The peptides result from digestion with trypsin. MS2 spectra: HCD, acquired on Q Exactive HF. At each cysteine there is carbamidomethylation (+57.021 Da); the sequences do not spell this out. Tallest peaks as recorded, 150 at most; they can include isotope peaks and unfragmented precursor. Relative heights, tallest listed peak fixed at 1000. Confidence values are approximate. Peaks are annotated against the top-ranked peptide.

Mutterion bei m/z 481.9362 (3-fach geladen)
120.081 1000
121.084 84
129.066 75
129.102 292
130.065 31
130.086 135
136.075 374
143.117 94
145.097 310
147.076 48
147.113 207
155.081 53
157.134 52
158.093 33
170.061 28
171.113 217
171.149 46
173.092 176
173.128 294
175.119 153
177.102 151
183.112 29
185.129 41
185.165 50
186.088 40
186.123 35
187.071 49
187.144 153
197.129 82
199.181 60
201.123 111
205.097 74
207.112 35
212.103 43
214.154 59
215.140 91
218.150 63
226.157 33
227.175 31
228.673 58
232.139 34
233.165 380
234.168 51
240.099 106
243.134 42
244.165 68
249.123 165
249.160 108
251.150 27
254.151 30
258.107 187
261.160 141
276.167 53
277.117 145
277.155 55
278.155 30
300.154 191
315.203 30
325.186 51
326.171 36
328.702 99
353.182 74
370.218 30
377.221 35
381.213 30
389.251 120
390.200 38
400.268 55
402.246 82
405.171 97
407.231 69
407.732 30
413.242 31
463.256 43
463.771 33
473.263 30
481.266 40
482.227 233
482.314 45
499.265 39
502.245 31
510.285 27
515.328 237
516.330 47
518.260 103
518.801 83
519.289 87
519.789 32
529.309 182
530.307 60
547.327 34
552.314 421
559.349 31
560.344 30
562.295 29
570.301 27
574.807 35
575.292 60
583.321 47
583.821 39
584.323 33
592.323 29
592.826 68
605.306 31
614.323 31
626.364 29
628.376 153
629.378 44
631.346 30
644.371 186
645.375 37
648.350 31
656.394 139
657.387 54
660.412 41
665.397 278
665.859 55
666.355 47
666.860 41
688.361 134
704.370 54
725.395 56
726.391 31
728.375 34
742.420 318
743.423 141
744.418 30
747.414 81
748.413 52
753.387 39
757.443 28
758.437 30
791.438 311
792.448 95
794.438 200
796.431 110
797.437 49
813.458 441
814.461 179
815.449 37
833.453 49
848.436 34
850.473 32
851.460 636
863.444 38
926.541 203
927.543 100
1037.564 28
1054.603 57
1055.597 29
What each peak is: 120.081 = imm F, 121.084 = imm F isotope, 129.102 = y1-H2O, 130.086 = y1-NH3, 147.113 = y1, 226.157 = y2-H2O, 233.165 = a2, 234.168 = a2 isotope, 244.165 = y2, 261.160 = b2, 390.200 = b3, 400.268 = y3, 407.231 = y7++, 407.732 = y7++ isotope, 463.771 = y8++, 499.265 = int NVER, 518.260 = b4, 518.801 = y9-H2O++, 519.289 = y9-NH3++, 519.789 = y9-NH3++ isotope, 529.309 = y4, 583.321 = y10-H2O++, 583.821 = y10-H2O++ isotope, 584.323 = y10-H2O++ 2nd isotope, 592.323 = y10++, 614.323 = b5-NH3, 628.376 = y5, 629.378 = y5 isotope, 631.346 = b5, 665.859 = y11++, 666.355 = y11++ isotope, 666.860 = y11++ 2nd isotope, 725.395 = y6-NH3, 742.420 = y6, 743.423 = y6 isotope, 796.431 = y7-NH3, 797.437 = y7-NH3 isotope, 813.458 = y7, 814.461 = y7 isotope, 926.541 = y8, 927.543 = y8 isotope, 1037.564 = y9-NH3, 1054.603 = y9, 1055.597 = y9 isotope
Peptide: LFEQIANVERPK [high, 99%]
Modified residues: none; Monoisotopic mass: 1442.7882 Da; Precursor error: -1.0 ppm; Cleavages seen: 11 of 11; Measured neutral mass: 1442.787 Da